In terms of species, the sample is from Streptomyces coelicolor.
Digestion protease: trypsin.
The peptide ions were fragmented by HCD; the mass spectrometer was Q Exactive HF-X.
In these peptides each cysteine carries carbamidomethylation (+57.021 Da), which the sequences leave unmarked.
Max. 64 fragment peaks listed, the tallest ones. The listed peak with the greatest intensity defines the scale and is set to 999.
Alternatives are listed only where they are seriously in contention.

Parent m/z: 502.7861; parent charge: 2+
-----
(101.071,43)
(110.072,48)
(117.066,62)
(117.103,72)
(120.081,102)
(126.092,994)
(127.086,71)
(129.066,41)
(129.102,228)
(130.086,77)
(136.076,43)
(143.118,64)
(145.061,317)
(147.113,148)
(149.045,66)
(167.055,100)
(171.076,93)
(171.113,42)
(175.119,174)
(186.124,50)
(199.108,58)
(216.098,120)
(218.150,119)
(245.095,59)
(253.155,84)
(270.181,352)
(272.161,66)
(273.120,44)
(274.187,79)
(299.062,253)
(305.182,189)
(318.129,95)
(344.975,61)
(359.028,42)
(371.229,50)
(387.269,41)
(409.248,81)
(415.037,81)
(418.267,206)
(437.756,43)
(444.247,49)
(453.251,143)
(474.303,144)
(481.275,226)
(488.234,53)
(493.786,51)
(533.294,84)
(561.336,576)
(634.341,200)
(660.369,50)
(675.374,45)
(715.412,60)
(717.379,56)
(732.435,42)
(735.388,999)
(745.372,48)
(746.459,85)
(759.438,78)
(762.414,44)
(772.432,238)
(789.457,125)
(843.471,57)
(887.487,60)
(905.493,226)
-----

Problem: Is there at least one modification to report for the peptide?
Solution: Yes. To report: acetylation on K2.

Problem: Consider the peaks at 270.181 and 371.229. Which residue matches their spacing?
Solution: Delta = 101.048; match: threonine (T) (residue mass 101.048).

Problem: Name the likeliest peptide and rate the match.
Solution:
  VK[Acetyl]TTDLSAK	0.99

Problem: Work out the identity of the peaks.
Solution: 126.092 = imm. K(ac)-NH3 | 129.102 = y1-H2O | 130.086 = y1-NH3 | 143.118 = imm. K(ac) | 147.113 = y1 | 218.150 = y2 | 253.155 = b2-NH3 | 270.181 = b2 | 272.161 = int(LSA) | 305.182 = y3 | 318.129 = int(TTD) | 371.229 = b3 | 418.267 = y4 | 444.247 = y8-H2O^2 | 453.251 = y8^2 | 488.234 = int(K[Acetyl]TTD) | 533.294 = y5 | 634.341 = y6 | 717.379 = y7-H2O | 735.388 = y7 | 887.487 = y8-H2O | 905.493 = y8

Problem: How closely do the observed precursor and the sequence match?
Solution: The calculated m/z equals 502.7848; accordingly, the error equals +2.7 ppm.

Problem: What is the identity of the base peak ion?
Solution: The identity of the m/z 735.388 peak is y7: the last 7 residues (TTDLSAK), charge 1+.

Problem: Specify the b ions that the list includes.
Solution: b2 and b3.